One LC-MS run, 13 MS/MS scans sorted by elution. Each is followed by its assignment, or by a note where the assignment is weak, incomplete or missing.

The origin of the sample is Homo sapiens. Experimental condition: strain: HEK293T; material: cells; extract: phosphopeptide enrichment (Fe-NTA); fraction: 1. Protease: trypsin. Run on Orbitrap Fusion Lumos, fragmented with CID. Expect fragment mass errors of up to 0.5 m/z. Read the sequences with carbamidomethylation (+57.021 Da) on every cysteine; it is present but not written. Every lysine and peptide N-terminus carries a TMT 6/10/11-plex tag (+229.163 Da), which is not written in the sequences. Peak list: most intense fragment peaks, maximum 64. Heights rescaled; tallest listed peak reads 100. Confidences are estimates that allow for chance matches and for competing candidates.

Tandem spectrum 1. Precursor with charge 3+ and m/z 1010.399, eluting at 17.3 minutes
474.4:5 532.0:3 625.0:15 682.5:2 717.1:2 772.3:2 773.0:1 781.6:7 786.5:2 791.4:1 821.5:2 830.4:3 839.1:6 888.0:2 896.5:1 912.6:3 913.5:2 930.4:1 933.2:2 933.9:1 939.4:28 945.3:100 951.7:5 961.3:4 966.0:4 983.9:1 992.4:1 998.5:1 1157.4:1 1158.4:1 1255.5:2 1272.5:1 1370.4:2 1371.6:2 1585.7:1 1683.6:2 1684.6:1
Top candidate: NNTAAET[Phospho]EDDES[Phospho]DGEDRGGGTSGSLR
How sure: low, 55%
Competing matches: NNT[Phospho]AAETEDDES[Phospho]DGEDRGGGTSGSLR - very low, 35%
Organism: Homo sapiens
Fragment assignments, taking the likeliest candidate: 474.4 (y10 2+) | 532.0 (y11 2+) | 625.0 (y13 2+) | 682.5 (y14 2+) | 717.1 (y15-H3PO4 2+) | 781.6 (y16-H3PO4 2+) | 839.1 (y17-H3PO4 2+) | 888.0 (y17 2+) | 945.3 (y18 2+) | 961.3 (y19-H3PO4 2+) | 1272.5 (b10-H3PO4) | 1370.4 (b10) | 1683.6 (b13-H3PO4) | 1684.6 (b13-H3PO4 13C)

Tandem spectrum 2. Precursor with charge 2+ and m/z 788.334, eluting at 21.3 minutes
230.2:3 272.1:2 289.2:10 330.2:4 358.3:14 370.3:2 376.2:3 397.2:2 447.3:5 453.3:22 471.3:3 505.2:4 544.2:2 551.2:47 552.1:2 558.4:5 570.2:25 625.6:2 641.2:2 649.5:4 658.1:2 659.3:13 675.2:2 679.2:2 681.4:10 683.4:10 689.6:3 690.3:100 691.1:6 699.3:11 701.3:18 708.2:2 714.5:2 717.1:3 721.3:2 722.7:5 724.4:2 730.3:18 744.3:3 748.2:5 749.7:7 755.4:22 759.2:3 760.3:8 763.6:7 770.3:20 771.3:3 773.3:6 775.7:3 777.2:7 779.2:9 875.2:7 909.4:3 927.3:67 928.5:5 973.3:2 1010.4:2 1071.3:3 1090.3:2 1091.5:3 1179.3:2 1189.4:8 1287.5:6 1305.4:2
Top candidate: S[Phospho]AT[Phospho]PEPVTDNR
How sure: high, 99%
Monoisotopic mass: 1574.6582 Da; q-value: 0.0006; Organism: Homo sapiens
Fragment assignments: 289.2 (y2) | 370.3 (b2-H3PO4) | 505.2 (y4) | 551.2 (b3-H3PO4) | 552.1 (b3-H3PO4 13C) | 683.4 (y6-H2O) | 701.3 (y6) | 777.2 (b5-H3PO4) | 779.2 (precursor-H2O 2+) | 875.2 (b5) | 909.4 (y8-H2O) | 927.3 (y8) | 928.5 (y8 13C) | 973.3 (b7-H3PO4) | 1010.4 (y9-H3PO4) | 1071.3 (b7) | 1090.3 (y9-H2O) | 1091.5 (y9-NH3) | 1189.4 (b9-H3PO4) | 1287.5 (b9)

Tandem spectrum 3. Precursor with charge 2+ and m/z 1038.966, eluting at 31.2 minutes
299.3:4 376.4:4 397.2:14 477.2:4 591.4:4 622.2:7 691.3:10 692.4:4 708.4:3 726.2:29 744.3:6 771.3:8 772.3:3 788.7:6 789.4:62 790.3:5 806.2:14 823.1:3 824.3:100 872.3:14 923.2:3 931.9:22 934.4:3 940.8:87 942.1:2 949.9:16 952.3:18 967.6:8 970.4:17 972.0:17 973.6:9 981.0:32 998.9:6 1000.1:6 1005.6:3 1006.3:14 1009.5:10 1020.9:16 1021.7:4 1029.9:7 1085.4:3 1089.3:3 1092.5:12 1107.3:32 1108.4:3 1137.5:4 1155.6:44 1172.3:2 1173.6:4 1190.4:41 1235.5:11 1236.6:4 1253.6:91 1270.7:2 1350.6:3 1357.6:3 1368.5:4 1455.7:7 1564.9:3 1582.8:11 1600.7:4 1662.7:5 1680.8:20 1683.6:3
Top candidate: S[Phospho]PQSDPADT[Phospho]PTNTK
How sure: high, 99%
Monoisotopic mass: 2075.9219 Da; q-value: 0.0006; Organism: Homo sapiens
Fragment assignments: 376.4 (y1) | 397.2 (b1) | 477.2 (y2) | 591.4 (y3) | 622.2 (b3) | 691.3 (b4-H2O) | 726.2 (b5-H3PO4) | 771.3 (y5-H2O) | 789.4 (y5) | 790.3 (y5 13C) | 806.2 (b5-H2O) | 824.3 (b5) | 872.3 (y6-H3PO4) | 952.3 (y6-H2O) | 970.4 (y6) | 1009.5 (b8-H3PO4) | 1029.9 (precursor-H2O 2+) | 1085.4 (y7) | 1089.3 (b8-H2O) | 1107.3 (b8) | 1108.4 (b8 13C) | 1155.6 (y9-H3PO4) | 1190.4 (b9-H3PO4) | 1235.5 (y9-H2O) | 1253.6 (y9) | 1270.7 (y10-H3PO4) | 1350.6 (y10-H2O) | 1357.6 (y11-H3PO4) | 1455.7 (y11) | 1582.8 (y13-H3PO4) | 1600.7 (b12) | 1662.7 (y13-H2O) | 1680.8 (y13) | 1683.6 (b13-H2O)

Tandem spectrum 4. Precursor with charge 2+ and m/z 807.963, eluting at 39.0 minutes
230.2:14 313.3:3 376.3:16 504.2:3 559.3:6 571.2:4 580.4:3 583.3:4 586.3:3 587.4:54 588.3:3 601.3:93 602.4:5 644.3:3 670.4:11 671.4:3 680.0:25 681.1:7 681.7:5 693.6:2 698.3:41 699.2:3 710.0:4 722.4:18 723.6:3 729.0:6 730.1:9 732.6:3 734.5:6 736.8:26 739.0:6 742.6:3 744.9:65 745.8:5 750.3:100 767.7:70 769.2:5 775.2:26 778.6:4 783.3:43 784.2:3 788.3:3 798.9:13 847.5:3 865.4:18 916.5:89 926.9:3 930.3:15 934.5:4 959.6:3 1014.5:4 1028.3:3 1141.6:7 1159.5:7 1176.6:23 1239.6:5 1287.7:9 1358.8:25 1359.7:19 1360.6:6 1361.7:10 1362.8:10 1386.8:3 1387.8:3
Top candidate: KYPS[Phospho]PQK
How sure: high, 99%
Monoisotopic mass: 1613.9151 Da; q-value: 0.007; Organism: Homo sapiens
Fragment assignments: 376.3 (y1) | 504.2 (y2) | 559.3 (a1) | 571.2 (b6-H3PO4 2+) | 583.3 (y3-H2O) | 587.4 (b1) | 588.3 (b1 13C) | 601.3 (y3) | 602.4 (y3 13C) | 670.4 (y4-H3PO4) | 671.4 (y4-H3PO4 13C) | 722.4 (a2) | 732.6 (b2-H2O) | 750.3 (b2) | 798.9 (precursor-H2O 2+) | 865.4 (y5) | 916.5 (b4-H3PO4) | 1014.5 (b4) | 1141.6 (b6-H3PO4) | 1239.6 (b6)

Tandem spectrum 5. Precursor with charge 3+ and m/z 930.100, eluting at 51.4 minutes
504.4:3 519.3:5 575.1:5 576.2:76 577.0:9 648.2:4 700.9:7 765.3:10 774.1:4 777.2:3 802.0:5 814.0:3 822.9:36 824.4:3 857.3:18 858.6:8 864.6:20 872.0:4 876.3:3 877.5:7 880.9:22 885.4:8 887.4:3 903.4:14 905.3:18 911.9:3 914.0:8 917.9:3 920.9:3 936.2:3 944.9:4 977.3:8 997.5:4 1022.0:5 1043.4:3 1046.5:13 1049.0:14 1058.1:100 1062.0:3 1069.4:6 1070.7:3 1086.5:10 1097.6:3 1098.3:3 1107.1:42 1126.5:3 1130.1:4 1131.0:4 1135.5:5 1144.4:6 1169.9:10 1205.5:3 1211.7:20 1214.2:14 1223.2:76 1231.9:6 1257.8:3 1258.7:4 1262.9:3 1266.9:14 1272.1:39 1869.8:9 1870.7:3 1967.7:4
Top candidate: SSGDPEQIKEDS[Phospho]LSEESADAR
How sure: high, 99%
Monoisotopic mass: 2787.2853 Da; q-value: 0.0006; Organism: Homo sapiens
Fragment assignments: 519.3 (y5) | 576.2 (b4) | 577.0 (b4 13C) | 648.2 (y6) | 700.9 (b9 2+) | 765.3 (b10 2+) | 777.2 (y7) | 814.0 (b11-H2O 2+) | 822.9 (b11 2+) | 824.4 (y13-H3PO4 2+) | 857.3 (b12-H3PO4 2+) | 864.6 (y13-H2O 2+ or y8) | 880.9 (y14-H3PO4 2+) | 914.0 (b13-H3PO4 2+) | 920.9 (y14-H2O 2+) | 944.9 (y15-H3PO4 2+) | 977.3 (y9) | 997.5 (b14-H2O 2+) | 1022.0 (b15-H3PO4 2+) | 1043.4 (b8) | 1046.5 (y10-H3PO4) | 1058.1 (y17-H3PO4 2+ or y16 2+) | 1062.0 (b15-H2O 2+) | 1086.5 (b16-H3PO4 2+) | 1107.1 (y17 2+) | 1130.1 (b17-H3PO4 2+) | 1135.5 (b16 2+) | 1144.4 (y10) | 1169.9 (b17-H2O 2+) | 1205.5 (b18-H2O 2+) | 1214.2 (b18 2+) | 1223.2 (b19-H3PO4 2+) | 1258.7 (b20-H3PO4 2+) | 1272.1 (b19 2+)

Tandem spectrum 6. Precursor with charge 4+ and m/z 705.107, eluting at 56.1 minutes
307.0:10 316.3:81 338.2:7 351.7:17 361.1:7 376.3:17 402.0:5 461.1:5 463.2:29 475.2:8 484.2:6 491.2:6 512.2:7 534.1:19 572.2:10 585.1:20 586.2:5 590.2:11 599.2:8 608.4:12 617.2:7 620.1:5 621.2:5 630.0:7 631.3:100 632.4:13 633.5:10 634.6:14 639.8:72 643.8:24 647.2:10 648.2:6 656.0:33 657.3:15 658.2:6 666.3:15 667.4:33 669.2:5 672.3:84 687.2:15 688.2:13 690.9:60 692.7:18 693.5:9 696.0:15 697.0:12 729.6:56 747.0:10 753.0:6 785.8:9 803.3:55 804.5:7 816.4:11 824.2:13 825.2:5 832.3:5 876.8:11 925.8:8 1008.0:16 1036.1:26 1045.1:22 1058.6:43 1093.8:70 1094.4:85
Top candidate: QPGYQPPNPHPGPSS[Phospho]PPAAPASK
How sure: medium, 75%
Competing matches: QPGYQPPNPHPGPS[Phospho]SPPAAPASK - very low, 20%
Organism: Homo sapiens
Fragment assignments, taking the likeliest candidate: 316.3 (y4 2+) | 351.7 (y5 2+) | 376.3 (y1) | 463.2 (y2) | 512.2 (b3) | 534.1 (y3) | 631.3 (y4) | 632.4 (y4 13C) | 657.3 (b4-H2O) | 672.3 (y18 3+) | 803.3 (b5) | 804.5 (b5 13C) | 876.8 (b15-H3PO4 2+) | 925.8 (b15 2+) | 1008.0 (y18 2+) | 1045.1 (b19-H3PO4 2+) | 1058.6 (b18 2+) | 1094.4 (b19 2+)

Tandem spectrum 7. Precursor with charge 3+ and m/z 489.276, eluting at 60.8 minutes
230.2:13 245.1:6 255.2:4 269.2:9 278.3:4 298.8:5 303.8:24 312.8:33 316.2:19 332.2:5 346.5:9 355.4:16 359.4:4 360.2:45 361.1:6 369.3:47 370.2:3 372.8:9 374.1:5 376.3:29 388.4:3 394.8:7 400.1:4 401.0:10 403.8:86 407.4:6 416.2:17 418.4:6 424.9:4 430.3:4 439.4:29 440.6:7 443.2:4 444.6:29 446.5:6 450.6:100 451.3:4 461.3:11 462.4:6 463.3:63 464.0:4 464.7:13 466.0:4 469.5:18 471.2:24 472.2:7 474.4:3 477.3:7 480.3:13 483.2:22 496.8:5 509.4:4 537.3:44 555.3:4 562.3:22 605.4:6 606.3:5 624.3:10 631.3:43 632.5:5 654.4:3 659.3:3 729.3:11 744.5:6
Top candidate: LGHSLS[Phospho]VSK
How sure: high, 98%
Monoisotopic mass: 1464.8107 Da; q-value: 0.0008; Organism: Homo sapiens
Fragment assignments: 269.2 (b3 2+) | 303.8 (b4-H2O 2+) | 312.8 (b4 2+) | 316.2 (y4-H3PO4 2+) | 360.2 (b5-H2O 2+) | 369.3 (b5 2+) | 372.8 (y5-H3PO4 2+) | 376.3 (y1) | 403.8 (b6-H3PO4 2+) | 416.2 (y6-H3PO4 2+) | 463.3 (y2) | 483.2 (precursor-H2O 3+) | 496.8 (b8-H3PO4 2+) | 537.3 (b3) | 562.3 (y3) | 624.3 (b4) | 631.3 (y4-H3PO4) | 632.5 (y4-H3PO4 13C) | 729.3 (y4)

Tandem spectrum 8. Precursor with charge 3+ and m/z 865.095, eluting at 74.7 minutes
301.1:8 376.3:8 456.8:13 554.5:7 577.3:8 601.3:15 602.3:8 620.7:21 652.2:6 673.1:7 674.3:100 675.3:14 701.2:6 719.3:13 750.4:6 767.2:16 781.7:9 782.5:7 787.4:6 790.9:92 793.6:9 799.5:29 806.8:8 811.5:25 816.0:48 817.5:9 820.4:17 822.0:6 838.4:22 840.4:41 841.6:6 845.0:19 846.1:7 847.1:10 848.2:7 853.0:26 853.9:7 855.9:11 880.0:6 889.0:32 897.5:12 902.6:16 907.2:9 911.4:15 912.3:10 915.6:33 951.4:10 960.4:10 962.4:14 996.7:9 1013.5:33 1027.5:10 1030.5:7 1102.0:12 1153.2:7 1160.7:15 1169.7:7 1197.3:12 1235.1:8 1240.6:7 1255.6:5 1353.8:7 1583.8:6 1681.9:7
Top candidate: SVS[Phospho]SFPVPQDNVDTHPGSGK
How sure: low, 50%
Competing matches: S[Phospho]VSSFPVPQDNVDTHPGSGK - very low, 30%; SVSS[Phospho]FPVPQDNVDTHPGSGK - very low, 15%
Organism: Homo sapiens
Fragment assignments, taking the likeliest candidate: 376.3 (y1) | 456.8 (y7 2+) | 577.3 (y4) | 620.7 (y10 2+) | 652.2 (b4-H2O) | 674.3 (y5) | 675.3 (y5 13C) | 719.3 (b5-H3PO4) | 790.9 (y13 2+) | 793.6 (y6-H2O) | 799.5 (b5-H2O) | 811.5 (y6) | 817.5 (b5) | 840.4 (y14 2+) | 880.0 (y15-H2O 2+) | 889.0 (y15 2+) | 911.4 (b15-H3PO4 2+) | 915.6 (b7-H3PO4) | 951.4 (b15-H2O 2+) | 960.4 (b15 2+ or b16-H3PO4 2+) | 962.4 (y16 2+) | 1013.5 (b7) | 1027.5 (y8) | 1240.6 (y10) | 1255.6 (b10-H3PO4) | 1353.8 (b10) | 1583.8 (b13-H3PO4) | 1681.9 (b13)

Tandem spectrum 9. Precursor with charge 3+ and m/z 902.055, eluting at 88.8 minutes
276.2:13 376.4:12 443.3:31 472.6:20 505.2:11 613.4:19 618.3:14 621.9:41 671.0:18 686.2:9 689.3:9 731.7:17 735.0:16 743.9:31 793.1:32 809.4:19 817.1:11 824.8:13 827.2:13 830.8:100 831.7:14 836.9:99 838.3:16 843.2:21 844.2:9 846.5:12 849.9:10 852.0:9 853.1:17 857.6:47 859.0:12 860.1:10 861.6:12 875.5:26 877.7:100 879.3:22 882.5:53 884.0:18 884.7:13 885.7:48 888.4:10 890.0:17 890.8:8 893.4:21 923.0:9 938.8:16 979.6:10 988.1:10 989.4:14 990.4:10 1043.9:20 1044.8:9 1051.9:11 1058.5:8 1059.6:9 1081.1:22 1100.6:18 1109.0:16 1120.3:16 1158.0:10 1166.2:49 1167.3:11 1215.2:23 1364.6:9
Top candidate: REEGS[Phospho]DIEDEDMEELLNDTR
How sure: high, 99%
Monoisotopic mass: 2703.1422 Da; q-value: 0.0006; Organism: Homo sapiens
Fragment assignments: 276.2 (y2) | 443.3 (b6-H3PO4 2+) | 505.2 (y4) | 613.4 (b8 2+) | 618.3 (y5 or y10 2+) | 621.9 (b9-H3PO4 2+) | 671.0 (b9 2+) | 743.9 (b11-H3PO4 2+) | 793.1 (b11 2+) | 809.4 (b12-H3PO4 2+) | 861.6 (y14 2+) | 923.0 (b13 2+) | 989.4 (y8) | 990.4 (y8 13C) | 1043.9 (b15 2+) | 1100.6 (b16 2+) | 1158.0 (b17 2+) | 1166.2 (b18-H3PO4 2+) | 1215.2 (b18 2+) | 1364.6 (y11)

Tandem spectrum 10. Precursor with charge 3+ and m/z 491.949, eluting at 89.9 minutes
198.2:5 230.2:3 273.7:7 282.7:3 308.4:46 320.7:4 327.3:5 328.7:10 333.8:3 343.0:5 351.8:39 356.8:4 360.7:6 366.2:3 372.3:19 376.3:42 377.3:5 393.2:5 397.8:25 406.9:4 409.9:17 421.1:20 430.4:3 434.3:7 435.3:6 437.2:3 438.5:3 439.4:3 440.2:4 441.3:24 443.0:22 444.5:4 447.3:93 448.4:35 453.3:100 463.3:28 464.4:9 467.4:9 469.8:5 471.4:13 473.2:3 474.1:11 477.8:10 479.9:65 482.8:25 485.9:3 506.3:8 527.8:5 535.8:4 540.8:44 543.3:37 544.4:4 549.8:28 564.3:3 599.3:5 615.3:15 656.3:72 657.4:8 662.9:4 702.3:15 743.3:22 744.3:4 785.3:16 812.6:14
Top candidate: LSLLSS[Phospho]TSK
How sure: fairly high, 90%
Competing matches: LSLLSST[Phospho]SK - very low, 5%
Monoisotopic mass: 1472.8257 Da; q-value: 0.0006
Fragment assignments, taking the likeliest candidate: 328.7 (b4 2+) | 360.7 (y5-H3PO4 2+) | 366.2 (y4 2+) | 372.3 (b5 2+) | 376.3 (y1) | 377.3 (y1 13C) | 406.9 (b6-H3PO4 2+) | 409.9 (y5 2+) | 430.4 (b2) | 463.3 (y2) | 464.4 (y2 13C) | 506.3 (b7 2+) | 540.8 (b8-H2O 2+) | 543.3 (b3) | 544.4 (b3 13C) | 549.8 (b8 2+) | 564.3 (y3) | 656.3 (b4) | 657.4 (b4 13C) | 743.3 (b5) | 744.3 (b5 13C) | 812.6 (b6-H3PO4)

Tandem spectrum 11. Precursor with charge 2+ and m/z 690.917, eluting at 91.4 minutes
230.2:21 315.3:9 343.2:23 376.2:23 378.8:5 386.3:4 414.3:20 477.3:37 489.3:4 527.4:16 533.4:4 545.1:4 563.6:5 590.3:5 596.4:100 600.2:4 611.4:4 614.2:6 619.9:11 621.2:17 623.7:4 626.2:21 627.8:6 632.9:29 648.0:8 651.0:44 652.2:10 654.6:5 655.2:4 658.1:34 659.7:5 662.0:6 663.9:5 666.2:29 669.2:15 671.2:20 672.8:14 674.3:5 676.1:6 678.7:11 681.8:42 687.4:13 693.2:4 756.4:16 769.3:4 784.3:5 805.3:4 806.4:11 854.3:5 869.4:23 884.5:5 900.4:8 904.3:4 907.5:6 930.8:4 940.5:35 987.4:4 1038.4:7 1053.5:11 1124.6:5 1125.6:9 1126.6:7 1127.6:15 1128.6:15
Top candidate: IALS[Phospho]PITK
How sure: high, 99%
Monoisotopic mass: 1379.8195 Da; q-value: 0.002; Organism: Homo sapiens
Fragment assignments: 315.3 (a1) | 343.2 (b1) | 376.2 (y1) | 378.8 (y5-H3PO4 2+) | 386.3 (a2) | 414.3 (b2) | 477.3 (y2) | 527.4 (b3) | 590.3 (y3) | 596.4 (b4-H3PO4) | 681.8 (precursor-H2O 2+) | 687.4 (y4) | 756.4 (y5-H3PO4) | 806.4 (b6-H3PO4) | 854.3 (y5) | 869.4 (y6-H3PO4) | 907.5 (b7-H3PO4) | 940.5 (y7-H3PO4) | 1038.4 (y7)

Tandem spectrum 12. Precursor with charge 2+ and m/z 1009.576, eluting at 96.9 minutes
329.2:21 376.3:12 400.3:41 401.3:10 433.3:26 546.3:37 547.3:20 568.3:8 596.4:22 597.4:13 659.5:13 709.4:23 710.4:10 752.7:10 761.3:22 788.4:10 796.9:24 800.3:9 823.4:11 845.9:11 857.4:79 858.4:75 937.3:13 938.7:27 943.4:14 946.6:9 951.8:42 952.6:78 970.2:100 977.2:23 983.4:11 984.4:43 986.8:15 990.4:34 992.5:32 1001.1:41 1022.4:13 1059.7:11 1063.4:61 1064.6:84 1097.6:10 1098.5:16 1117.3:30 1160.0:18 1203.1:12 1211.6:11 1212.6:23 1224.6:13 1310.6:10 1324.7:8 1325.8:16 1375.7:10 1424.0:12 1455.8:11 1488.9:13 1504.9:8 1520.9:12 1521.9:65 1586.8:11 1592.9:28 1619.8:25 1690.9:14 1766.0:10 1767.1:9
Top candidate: VAPVINNGS[Phospho]PTILGK
How sure: high, 99%
Monoisotopic mass: 2017.1379 Da; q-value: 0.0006; Organism: Homo sapiens
Fragment assignments: 329.2 (b1) | 376.3 (y1) | 400.3 (b2) | 401.3 (b2 13C) | 433.3 (y2) | 546.3 (y3) | 568.3 (a4) | 596.4 (b4) | 659.5 (y4) | 709.4 (b5) | 710.4 (b5 13C) | 761.3 (y12 2+ or y13-H3PO4 2+) | 823.4 (b6) | 857.4 (y6) | 937.3 (b7) | 1063.4 (b9-H3PO4) | 1064.6 (y8-NH3) | 1097.6 (y9-H3PO4) | 1211.6 (y10-H3PO4) | 1324.7 (y11-H3PO4) | 1424.0 (y12-H3PO4) | 1455.8 (b12-NH3) | 1520.9 (y13-H3PO4) | 1521.9 (y12)

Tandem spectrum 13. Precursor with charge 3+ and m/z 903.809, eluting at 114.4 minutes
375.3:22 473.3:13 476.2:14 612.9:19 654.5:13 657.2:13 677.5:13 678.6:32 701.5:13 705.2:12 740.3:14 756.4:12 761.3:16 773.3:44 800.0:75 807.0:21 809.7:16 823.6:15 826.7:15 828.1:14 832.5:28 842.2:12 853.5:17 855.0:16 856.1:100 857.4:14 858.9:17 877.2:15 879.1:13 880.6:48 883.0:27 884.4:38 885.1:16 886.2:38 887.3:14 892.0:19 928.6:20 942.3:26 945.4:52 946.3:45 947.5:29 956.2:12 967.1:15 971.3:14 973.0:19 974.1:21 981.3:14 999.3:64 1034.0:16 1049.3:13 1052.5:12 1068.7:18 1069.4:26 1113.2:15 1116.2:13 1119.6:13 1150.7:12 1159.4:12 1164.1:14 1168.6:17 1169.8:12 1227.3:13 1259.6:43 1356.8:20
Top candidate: QLTEMLPSILNQLGADS[Phospho]LTSLR
How sure: fairly high, 85%
Competing matches: QLTEMLPSILNQLGADSLT[Phospho]SLR - very low, 5%; QLTEMLPSILNQLGADSLTS[Phospho]LR - very low, 5%
Monoisotopic mass: 2708.4023 Da; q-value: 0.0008; Organism: Homo sapiens
Fragment assignments, taking the likeliest candidate: 375.3 (y3) | 476.2 (y4) | 678.6 (b10 2+) | 701.5 (b4) | 756.4 (y6) | 773.3 (y7-H3PO4) | 832.5 (b5) | 856.1 (b13 2+) | 883.0 (y16 2+) | 884.4 (b14 2+) | 942.3 (y8) | 945.4 (b6) | 956.2 (y18-H3PO4 2+) | 981.3 (y9-H2O) | 999.3 (y9) | 1068.7 (b18-H3PO4 2+) | 1069.4 (y19 2+)